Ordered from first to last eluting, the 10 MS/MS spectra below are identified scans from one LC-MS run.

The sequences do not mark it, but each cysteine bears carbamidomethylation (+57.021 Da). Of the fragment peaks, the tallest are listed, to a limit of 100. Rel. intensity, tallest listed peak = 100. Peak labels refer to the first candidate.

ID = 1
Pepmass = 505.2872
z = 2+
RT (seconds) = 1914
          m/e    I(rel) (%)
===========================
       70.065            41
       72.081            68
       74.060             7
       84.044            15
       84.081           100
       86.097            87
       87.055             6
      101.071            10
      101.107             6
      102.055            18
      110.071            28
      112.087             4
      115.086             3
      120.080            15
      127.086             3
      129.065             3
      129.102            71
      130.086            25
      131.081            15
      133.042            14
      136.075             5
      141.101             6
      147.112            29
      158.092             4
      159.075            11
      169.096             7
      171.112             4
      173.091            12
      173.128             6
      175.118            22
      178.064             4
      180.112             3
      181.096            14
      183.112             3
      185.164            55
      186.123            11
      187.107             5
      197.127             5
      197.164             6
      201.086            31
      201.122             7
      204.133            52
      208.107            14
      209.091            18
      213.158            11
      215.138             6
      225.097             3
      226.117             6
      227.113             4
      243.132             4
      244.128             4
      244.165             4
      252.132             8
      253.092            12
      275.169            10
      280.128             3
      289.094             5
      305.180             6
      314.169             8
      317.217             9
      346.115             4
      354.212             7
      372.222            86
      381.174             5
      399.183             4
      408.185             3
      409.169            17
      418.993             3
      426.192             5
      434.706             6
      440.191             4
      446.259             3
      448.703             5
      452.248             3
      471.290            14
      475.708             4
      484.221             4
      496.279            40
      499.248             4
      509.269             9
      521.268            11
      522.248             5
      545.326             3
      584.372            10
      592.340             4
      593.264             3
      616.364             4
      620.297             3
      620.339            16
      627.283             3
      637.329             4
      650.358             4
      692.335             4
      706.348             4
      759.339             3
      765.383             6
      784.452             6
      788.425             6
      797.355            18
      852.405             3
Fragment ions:
70.065  Imm-P
72.081  Imm-V
84.044  Imm-E-H2O
84.081  Imm-K-NH3
86.097  Imm-L/I
101.071  a1
101.107  Imm-K
102.055  Imm-E
129.065  int. AG
129.102  y1-H2O
130.086  y1-NH3
141.101  int. PA-CO
147.112  y1
169.096  int. PA
173.091  int. AE-CO
186.123  y2-H2O
187.107  y2-NH3
197.127  int. VP
201.086  int. AE
204.133  y2
208.107  b2-H2O
209.091  b2-NH3
215.138  int. EL-CO
226.117  b2
243.132  int. EL
275.169  y3
280.128  b3-NH3
314.169  int. AEL
354.212  y4-H2O
372.222  y4
408.185  b4-H2O
409.169  b4-NH3
426.192  b4
471.290  y5
496.279  precursor-H2O^2
521.268  b5-H2O
522.248  b5-NH3
584.372  y6
620.339  b6-H2O
784.452  y8
788.425  b8-H2O
Candidate: QPAELVPAGK
Probability correct: 0.99
Other contenders: none
Modifications: none
Calculated monoisotopic mass: 1008.5604 Da
Intensity explained: 68%
Residues the ladder does not order: Q1-P2, A3-E4
Probable second peptide in the scan: VICQGFTGK, 2+, precursor 505.26. Ions: b2 213.158, y3 305.180, y4 452.248, y5 509.269, y6 637.329, y7 797.355

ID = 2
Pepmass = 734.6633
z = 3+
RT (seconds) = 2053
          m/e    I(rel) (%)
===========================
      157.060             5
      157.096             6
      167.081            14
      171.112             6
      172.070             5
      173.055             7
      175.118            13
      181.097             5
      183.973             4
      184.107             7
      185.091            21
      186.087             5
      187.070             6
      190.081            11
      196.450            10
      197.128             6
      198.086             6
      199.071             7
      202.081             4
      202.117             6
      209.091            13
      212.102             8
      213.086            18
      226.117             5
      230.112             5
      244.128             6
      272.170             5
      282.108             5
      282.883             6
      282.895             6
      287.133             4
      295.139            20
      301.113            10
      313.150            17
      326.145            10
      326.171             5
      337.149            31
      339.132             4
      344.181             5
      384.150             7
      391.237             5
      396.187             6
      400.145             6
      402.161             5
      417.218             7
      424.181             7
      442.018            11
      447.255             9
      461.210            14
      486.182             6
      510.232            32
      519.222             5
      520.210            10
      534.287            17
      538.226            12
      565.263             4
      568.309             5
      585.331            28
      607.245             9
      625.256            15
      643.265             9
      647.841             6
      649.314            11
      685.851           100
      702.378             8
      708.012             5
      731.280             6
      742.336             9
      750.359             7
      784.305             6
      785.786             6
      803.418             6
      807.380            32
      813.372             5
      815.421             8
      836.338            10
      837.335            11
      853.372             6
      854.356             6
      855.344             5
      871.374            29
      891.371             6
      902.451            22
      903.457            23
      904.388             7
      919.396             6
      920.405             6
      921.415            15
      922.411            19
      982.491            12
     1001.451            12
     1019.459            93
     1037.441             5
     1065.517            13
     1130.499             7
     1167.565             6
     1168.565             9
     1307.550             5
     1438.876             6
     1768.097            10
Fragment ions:
209.091  b2-H2O
212.102  int. GTA-H2O
226.117  int. TAA-H2O
230.112  int. GTA
244.128  int. TAA
295.139  int. PQS-H2O
313.150  int. PQS
326.171  int. LDP
337.149  b3-H2O
424.181  b4-H2O
447.255  y5
486.182  int. PDGTD
510.232  y11^2
534.287  y6
538.226  b5-H2O
565.263  y12-H2O^2
625.256  b6-H2O
643.265  b6
649.314  y7
750.359  y8
807.380  y9
853.372  b8-H2O
854.356  b8-NH3
871.374  b8
904.388  y10-H2O
922.411  y10
1001.451  y11-H2O
1019.459  y11
1037.441  b10-H2O
1130.499  y12-NH3
Candidate: EPQSNSLDPSQPDGTDSGTAAK
Probability correct: 0.90
Other contenders: none
Modifications: none
Calculated monoisotopic mass: 2200.9720 Da
Intensity explained: 40%
Residues the ladder does not order: E1-S6, L7-D8, P9-Q11, G18-K22

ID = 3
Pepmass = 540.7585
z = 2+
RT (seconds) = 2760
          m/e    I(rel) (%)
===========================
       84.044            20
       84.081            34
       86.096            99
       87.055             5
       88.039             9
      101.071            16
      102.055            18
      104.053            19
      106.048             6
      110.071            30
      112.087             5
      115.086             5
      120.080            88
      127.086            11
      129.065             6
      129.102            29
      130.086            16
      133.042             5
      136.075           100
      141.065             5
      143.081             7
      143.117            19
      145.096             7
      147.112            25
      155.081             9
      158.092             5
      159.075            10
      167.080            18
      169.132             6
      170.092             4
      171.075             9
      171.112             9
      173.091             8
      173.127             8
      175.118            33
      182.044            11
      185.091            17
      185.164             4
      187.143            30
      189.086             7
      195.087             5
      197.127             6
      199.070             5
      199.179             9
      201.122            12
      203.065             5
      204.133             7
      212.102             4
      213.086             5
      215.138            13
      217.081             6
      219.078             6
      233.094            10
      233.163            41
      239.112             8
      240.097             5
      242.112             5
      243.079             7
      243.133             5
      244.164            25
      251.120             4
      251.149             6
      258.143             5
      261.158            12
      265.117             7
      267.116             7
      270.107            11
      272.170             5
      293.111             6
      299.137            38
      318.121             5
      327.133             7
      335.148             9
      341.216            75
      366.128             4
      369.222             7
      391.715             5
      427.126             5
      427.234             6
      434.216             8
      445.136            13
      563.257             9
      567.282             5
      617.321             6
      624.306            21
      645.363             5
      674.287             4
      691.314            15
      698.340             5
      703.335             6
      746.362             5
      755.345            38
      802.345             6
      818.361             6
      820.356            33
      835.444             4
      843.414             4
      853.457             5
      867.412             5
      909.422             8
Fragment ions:
84.044  Imm-E-H2O
86.096  Imm-L/I
101.071  Imm-Q
102.055  Imm-E
112.087  Imm-R-NH3
120.080  Imm-F
133.042  Imm-C(cam)
158.092  y1-NH3
175.118  y1
233.163  a2
261.158  b2
318.121  y2-NH3
335.148  y2
434.216  y3
563.257  y4
674.287  y5-NH3
691.314  y5
746.362  b6
802.345  y6-H2O
820.356  y6
Candidate: FLEQEVCR
Probability correct: 0.99
Other contenders: none
Modifications: only the fixed ones
Calculated monoisotopic mass: 1079.5070 Da
Intensity explained: 31%
Residues the ladder does not order: F1-L2

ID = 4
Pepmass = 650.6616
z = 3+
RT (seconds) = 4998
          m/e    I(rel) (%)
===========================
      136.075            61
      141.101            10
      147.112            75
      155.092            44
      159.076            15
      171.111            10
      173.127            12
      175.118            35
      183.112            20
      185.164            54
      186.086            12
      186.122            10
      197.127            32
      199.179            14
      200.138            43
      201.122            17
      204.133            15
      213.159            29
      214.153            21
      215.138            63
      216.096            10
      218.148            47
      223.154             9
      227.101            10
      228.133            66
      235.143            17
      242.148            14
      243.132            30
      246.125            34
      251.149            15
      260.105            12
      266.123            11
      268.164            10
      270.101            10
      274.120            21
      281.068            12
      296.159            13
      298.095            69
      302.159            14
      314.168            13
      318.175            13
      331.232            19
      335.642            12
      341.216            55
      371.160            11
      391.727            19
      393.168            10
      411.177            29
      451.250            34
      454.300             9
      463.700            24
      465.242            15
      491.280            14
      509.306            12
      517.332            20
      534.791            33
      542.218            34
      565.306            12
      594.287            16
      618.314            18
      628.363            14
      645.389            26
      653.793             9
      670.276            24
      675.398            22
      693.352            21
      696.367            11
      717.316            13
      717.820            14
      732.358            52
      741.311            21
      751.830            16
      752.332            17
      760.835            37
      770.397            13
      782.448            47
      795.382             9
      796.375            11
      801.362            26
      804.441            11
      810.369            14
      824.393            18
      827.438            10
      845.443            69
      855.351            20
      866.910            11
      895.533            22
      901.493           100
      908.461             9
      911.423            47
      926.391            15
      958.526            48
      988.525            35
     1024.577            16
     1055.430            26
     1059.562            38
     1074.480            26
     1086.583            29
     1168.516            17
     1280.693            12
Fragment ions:
147.112  y1
200.138  y2-H2O
201.122  y2-NH3
218.148  y2
270.101  a2
298.095  b2
331.232  y3
335.642  b5^2
371.160  b6^2
391.727  y7^2
393.168  b3-H2O
411.177  b3
463.700  b8^2
517.332  y5
542.218  b4
628.363  y6-NH3
645.389  y6
670.276  b5
696.367  y13-NH3^2
717.316  b12^2
717.820  b12^2+i
741.311  b6
751.830  b13-H2O^2
752.332  b13-H2O^2+i
760.835  b13^2
770.397  y14^2
782.448  y7
801.362  b14-H2O^2
810.369  b14^2
855.351  b7
866.910  b15^2
895.533  y8
926.391  b8
1024.577  y9
1055.430  b9
1168.516  b10
1280.693  y12
Candidate: HCIMQANAELHQSVLAK
Probability correct: 0.99
Other contenders: none
Modifications: only the fixed ones
Calculated monoisotopic mass: 1948.9611 Da
Intensity explained: 36%
Residues the ladder does not order: H1-C2
Probable second peptide in the scan: ELASPEALSSLGK, 2+, precursor 651.35. Ions: y2 204.133, b2 243.132, b3 314.168, y5 491.280, y7 675.398, y8 804.441, y9 901.493, y10 988.525, y11 1059.562

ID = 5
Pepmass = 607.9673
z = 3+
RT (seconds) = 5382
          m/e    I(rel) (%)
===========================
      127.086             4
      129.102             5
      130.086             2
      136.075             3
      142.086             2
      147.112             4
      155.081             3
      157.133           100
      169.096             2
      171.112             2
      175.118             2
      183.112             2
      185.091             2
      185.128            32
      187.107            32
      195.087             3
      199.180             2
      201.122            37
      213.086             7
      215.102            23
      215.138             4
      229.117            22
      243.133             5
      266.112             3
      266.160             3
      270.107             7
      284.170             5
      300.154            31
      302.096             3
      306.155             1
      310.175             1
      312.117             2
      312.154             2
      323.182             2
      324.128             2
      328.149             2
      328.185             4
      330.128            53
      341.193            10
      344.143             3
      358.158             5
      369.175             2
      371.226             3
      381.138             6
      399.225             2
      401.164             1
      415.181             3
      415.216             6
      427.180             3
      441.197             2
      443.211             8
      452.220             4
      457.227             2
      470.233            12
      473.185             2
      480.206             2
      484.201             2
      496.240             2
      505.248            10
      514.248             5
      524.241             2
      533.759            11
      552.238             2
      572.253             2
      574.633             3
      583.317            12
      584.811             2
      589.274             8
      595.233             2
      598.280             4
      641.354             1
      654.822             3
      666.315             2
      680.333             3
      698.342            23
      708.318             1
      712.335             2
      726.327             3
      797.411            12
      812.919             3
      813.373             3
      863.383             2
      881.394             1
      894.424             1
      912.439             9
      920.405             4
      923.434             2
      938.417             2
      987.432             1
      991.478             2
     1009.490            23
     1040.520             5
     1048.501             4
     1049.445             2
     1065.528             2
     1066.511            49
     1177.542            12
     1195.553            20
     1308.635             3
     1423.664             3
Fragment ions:
127.086  int. GP-CO
129.102  y1-H2O
130.086  y1-NH3
147.112  y1
155.081  int. GP
157.133  a2
185.091  int. PD-CO
185.128  b2
187.107  int. DV-CO
195.087  int. GH
201.122  int. ID-CO
213.086  int. PD
215.102  int. DV
215.138  int. IE-CO
229.117  int. ID
243.133  int. IE
266.160  y2-H2O
270.107  int. GPD
284.170  y2
300.154  b3
312.154  int. PDV
323.182  y3-H2O
324.128  int. EGH
328.185  int. IDV
330.128  int. DVD
341.193  y3
358.158  int. DIE
369.175  int. GPDV
371.226  a4
399.225  b4
415.181  int. DIEG
427.180  int. PDVD
443.211  int. IDVD
452.220  y4-H2O
457.227  int. VDIE
470.233  y4
496.240  b5-H2O
505.248  y9^2
514.248  b5
533.759  y10^2
583.317  y5
589.274  y11-H2O^2
598.280  y11^2
654.822  y12^2
680.333  y6-H2O
698.342  y6
712.335  y13^2
797.411  y7
894.424  y8-H2O
912.439  y8
991.478  y9-H2O
1009.490  y9
1048.501  y10-H2O
1066.511  y10
1177.542  y11-H2O
1195.553  y11
1308.635  y12
1423.664  y13
Candidate: AIDVDIEGPDVDIEGHK
Probability correct: 0.99
Other contenders: none
Modifications: none
Calculated monoisotopic mass: 1820.8792 Da
Intensity explained: 87%
Residues the ladder does not order: A1-I2

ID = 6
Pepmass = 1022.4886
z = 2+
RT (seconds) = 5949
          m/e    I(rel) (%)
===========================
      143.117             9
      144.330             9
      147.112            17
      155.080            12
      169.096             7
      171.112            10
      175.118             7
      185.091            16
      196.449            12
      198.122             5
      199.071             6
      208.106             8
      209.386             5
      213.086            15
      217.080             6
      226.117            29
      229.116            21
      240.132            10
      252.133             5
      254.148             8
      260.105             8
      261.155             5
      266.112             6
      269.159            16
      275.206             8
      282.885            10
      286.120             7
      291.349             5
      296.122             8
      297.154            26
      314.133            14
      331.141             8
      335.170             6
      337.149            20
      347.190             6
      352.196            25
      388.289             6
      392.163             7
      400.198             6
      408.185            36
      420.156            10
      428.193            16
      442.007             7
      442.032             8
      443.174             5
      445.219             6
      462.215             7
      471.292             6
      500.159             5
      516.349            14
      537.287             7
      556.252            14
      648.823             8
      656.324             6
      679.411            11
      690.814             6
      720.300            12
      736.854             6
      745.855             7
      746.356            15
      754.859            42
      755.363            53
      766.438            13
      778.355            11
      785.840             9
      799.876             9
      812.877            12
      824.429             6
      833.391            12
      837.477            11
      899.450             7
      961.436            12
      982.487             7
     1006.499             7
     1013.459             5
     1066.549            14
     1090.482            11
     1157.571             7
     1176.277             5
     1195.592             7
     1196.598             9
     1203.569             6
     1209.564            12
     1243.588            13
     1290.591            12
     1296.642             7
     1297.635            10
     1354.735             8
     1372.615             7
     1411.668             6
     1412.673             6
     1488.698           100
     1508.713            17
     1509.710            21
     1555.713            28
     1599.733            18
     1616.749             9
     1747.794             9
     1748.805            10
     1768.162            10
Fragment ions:
147.112  y1
155.080  b2
198.122  a3
208.106  b3-H2O
226.117  b3
240.132  int. PAA
269.159  a4
297.154  b4
331.141  int. AMQ
347.190  y3
400.198  a5
428.193  b5
462.215  y4
556.252  b6
656.324  int. PTSLEQ
720.300  y6
799.876  y14-H2O^2
833.391  y7
961.436  y8
1013.459  precursor-H2O^2
1090.482  y9
1203.569  y10
1290.591  y11
1488.698  y13
1599.733  y14-NH3
1616.749  y14
1747.794  y15
1748.805  y15+i
Candidate: GPAAMQPTSLEQLEEDEAK
Probability correct: 0.90
Other contenders: none
Modifications: none
Calculated monoisotopic mass: 2042.9467 Da
Intensity explained: 34%
Residues the ladder does not order: G1-P2, P7-T8, E17-A18

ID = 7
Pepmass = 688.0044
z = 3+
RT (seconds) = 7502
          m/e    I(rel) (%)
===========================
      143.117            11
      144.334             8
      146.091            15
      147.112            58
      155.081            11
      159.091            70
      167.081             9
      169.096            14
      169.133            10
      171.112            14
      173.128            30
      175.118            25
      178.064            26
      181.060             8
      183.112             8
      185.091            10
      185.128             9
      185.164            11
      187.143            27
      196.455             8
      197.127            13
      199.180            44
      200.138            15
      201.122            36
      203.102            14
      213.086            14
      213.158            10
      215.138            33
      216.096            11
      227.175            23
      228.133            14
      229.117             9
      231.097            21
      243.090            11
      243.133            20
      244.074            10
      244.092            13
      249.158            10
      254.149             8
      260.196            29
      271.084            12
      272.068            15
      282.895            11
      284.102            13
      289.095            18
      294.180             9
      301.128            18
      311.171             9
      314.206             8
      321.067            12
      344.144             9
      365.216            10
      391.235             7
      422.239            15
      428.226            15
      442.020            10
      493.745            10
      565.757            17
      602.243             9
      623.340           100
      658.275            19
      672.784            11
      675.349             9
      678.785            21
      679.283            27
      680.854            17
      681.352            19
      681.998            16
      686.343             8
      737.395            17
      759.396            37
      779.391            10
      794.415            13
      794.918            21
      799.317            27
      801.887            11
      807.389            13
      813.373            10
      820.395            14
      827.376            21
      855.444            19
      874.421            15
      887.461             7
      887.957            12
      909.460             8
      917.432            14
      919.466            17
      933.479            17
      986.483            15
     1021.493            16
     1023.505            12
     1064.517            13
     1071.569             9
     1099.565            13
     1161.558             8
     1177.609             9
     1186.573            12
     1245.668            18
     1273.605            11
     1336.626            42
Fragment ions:
147.112  y1
159.091  Imm-W
260.196  y2
271.084  b2-H2O
272.068  b2-NH3
289.095  b2
391.235  y3
623.340  y11^2
680.854  y12^2
681.352  y12^2+i
681.998  precursor-H2O^3
737.395  y13^2
794.415  y14^2
794.918  y14^2+i
799.317  b6-H2O
827.376  b14-H2O^2
887.461  y15^2
887.957  y15^2+i
1245.668  y11
Candidate: QCWNLDPAARPSFQMLK
Probability correct: 0.99
Other contenders: none
Modifications: only the fixed ones
Calculated monoisotopic mass: 2060.9924 Da
Intensity explained: 29%
Residues the ladder does not order: Q1-C2, P7-Q14

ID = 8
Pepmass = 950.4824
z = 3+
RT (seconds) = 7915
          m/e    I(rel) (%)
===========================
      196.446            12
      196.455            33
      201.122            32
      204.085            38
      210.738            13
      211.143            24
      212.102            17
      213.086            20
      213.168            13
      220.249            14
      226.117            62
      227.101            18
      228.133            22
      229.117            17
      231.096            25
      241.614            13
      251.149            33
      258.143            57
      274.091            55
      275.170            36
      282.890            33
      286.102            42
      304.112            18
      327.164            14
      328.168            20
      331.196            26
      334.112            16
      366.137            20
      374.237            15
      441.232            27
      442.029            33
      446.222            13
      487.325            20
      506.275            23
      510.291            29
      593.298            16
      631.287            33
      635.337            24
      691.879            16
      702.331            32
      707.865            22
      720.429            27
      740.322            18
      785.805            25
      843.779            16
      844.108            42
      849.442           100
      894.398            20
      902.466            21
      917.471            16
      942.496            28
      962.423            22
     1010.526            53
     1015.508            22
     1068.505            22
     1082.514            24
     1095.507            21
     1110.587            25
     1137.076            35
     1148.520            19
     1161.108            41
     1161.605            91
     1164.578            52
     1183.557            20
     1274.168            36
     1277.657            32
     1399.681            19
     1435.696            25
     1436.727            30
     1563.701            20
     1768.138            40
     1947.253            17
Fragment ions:
258.143  y2-NH3
275.170  y2
286.102  b3-H2O
304.112  b3
327.164  int. PQT
374.237  y3
487.325  y4
707.865  y11^2
849.442  y22^3
1010.526  y17^2
1110.587  y19^2
1161.108  y20^2
1161.605  y20^2+i
1164.578  y9
1277.657  y10
1435.696  b14
Candidate: TSDPQTSIHNALVAHLFQNCQLVQK
Probability correct: 0.90
Other contenders: none
Modifications: only the fixed ones
Calculated monoisotopic mass: 2848.4290 Da
Intensity explained: 32%
Residues the ladder does not order: T1-D3, P4-Q5, S7-I8, H9-A14, F17-Q21, Q24-K25

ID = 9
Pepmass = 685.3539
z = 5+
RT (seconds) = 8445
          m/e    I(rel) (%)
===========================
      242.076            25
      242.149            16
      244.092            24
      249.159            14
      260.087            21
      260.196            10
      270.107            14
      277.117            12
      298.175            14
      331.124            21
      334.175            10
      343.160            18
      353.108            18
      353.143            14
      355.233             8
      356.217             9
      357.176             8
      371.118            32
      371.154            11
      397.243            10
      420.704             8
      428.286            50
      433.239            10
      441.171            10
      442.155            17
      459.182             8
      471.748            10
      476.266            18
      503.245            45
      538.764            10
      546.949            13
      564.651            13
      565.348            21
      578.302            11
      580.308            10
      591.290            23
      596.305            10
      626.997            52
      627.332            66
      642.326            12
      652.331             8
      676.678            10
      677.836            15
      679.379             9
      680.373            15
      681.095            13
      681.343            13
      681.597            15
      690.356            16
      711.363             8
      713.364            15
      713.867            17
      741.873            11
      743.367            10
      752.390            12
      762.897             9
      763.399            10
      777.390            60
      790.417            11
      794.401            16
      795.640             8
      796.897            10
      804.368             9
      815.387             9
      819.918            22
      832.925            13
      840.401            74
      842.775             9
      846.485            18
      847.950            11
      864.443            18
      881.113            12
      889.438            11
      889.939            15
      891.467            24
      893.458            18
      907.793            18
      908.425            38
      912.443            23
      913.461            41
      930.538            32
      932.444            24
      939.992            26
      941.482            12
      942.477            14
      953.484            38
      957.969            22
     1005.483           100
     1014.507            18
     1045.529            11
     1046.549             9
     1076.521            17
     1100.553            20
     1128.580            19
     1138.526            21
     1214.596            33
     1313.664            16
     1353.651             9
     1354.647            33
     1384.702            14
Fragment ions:
242.076  int. DSG-H2O
242.149  int. AAV
260.087  int. DSG
260.196  y2
270.107  int. PDG
331.124  int. QDS
355.233  b3
357.176  int. LQD
371.154  int. PDGT
420.704  y7^2
428.286  y4
565.348  y5
596.305  b6-H2O
676.678  y18^3
680.373  y6
752.390  y20^3
796.897  y14^2
840.401  y7
842.775  y23^3
881.113  y24^3
889.438  y16^2
889.939  y16^2+i
913.461  y25^3
953.484  y8
957.969  y17^2
1014.507  y18^2
1100.553  y9
1214.596  y10
1313.664  y11
1384.702  y12
Candidate: LLQDSGAPDGTINIIHGQHAAVNFICDHPAIK
Probability correct: 0.99
Other contenders: none
Modifications: only the fixed ones
Calculated monoisotopic mass: 3421.7201 Da
Intensity explained: 31%
Residues the ladder does not order: L1-Q3, D4-A7, G10-I12, N13-I14, G17-Q18, H19-A20, P29-A30, I31-K32
Probable second peptide in the scan: VVSQYSSLLAPMSVDAVMR, 3+, precursor 685.02. Ions: y4 476.266, y5 591.290, y6 690.356, y7 777.390, b8 864.443, y8 908.425, y9 1005.483, y10 1076.521

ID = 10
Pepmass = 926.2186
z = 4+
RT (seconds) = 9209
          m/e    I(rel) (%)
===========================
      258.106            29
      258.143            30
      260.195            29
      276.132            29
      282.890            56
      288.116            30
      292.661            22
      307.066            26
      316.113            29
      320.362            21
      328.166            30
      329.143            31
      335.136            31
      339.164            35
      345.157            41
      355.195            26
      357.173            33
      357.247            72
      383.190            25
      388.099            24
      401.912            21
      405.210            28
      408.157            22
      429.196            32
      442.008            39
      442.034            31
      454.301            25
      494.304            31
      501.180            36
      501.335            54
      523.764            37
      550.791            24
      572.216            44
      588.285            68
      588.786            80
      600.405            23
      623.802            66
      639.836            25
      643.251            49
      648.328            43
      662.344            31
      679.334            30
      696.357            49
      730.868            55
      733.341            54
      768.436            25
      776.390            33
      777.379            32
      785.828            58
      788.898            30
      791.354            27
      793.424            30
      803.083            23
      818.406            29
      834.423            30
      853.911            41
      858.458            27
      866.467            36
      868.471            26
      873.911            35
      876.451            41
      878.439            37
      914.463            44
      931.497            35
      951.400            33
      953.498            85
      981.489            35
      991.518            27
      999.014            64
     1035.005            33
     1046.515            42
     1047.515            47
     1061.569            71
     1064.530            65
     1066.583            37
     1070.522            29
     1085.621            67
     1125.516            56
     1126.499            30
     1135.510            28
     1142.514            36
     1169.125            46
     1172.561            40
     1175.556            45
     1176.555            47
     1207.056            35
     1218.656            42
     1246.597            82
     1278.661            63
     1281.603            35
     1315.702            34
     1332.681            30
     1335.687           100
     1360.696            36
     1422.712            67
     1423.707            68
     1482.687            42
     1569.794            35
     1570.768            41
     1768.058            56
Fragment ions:
258.143  int. LGS
260.195  y2
316.113  int. DEA
357.247  y3
383.190  int. GPDL
405.210  b3
429.196  int. LDEA
494.304  y4
523.764  b8^2
588.285  b9^2
588.786  b9^2+i
623.802  b10^2
639.836  y12^2
679.334  y6-NH3
696.357  y6
730.868  b12^2
776.390  y15-H2O^2
818.406  b6
866.467  y8
876.451  y17-H2O^2
914.463  b7-NH3
931.497  b7
953.498  y9
999.014  y20^2
1046.515  b8
1047.515  b8+i
1064.530  y21^2
1066.583  y10
1175.556  b9
1176.555  b9+i
1246.597  b10
1278.661  y12
1335.687  y13
1422.712  y14
1423.707  y14+i
Candidate: LQYRQELDEALTNMGLGSLFSGPDLSGISDHPLK
Probability correct: 0.99
Other contenders: none
Modifications: none
Calculated monoisotopic mass: 3700.8407 Da
Intensity explained: 43%
Residues the ladder does not order: L1-Y3, R4-E6, L11-T12, G15-F20, P23-D24, G27-I28, S29-D30, L33-K34

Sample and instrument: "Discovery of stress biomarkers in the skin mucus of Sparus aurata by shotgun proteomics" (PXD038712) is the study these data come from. The sample derives from Sparus aurata. Sample details: material: skin mucus; treatment: hypoxia. Proteins were digested with trypsin. Acquired on Q Exactive.